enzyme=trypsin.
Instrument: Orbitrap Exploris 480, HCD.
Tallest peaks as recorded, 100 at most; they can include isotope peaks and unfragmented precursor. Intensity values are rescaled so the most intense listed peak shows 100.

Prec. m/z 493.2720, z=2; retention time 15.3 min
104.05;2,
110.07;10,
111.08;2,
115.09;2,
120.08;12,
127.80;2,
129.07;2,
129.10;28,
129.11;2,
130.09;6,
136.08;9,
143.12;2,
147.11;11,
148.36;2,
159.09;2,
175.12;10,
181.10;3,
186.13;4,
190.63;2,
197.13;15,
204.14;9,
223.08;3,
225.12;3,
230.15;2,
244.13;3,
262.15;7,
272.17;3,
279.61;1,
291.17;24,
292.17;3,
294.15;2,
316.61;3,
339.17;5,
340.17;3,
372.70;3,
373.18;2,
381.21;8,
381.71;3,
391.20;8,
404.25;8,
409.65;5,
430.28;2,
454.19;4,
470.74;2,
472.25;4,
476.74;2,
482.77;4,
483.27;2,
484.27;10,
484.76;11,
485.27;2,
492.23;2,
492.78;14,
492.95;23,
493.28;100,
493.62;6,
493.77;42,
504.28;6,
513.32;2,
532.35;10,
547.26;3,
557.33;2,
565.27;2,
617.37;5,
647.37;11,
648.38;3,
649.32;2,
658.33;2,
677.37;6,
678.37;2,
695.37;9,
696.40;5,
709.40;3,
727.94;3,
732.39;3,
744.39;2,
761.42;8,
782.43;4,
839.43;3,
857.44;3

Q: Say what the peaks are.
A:
mz,ion
147.11,y1+ +K
204.14,y2+ +G
291.17,y3+ +S
404.25,y4+ +I
532.35,y5+ +K
647.37,y6+ +D
761.42,y7+ +N
381.21,y7++
225.12,b2+ +[Gln->pyro-Glu]-QL
339.17,b3+ +N
454.19,b4+ +D
695.37,b6+ +KI
839.43,b8+ +SG
129.10,y1-H2O+
130.09,y1-NH3+
186.13,y2-H2O+
744.39,y7-NH3+
372.70,y7-NH3++
677.37,b6-H2O+
197.13,a2+
484.27,parent-H2O++
484.76,parent-NH3++
244.13,internal DK
292.17,y3+ M+1
381.71,y7++ M+1
485.27,parent-NH3++ M+1
648.38,y6+ M+1

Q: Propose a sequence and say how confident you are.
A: {"[Gln->pyro-Glu]-QLNDKISGK": "99%"}

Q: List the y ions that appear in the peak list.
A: y1, y2, y3, y4, y5, y6 and y7.

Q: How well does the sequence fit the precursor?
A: Calculated m/z 493.2693 implies an error of +5.5 ppm.

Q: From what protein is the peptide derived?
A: Prevent-host-death family protein (SAMN02745219_00748, A0A1M6CT38, Desulfofundulus thermosubterraneus), residues 83 to 91.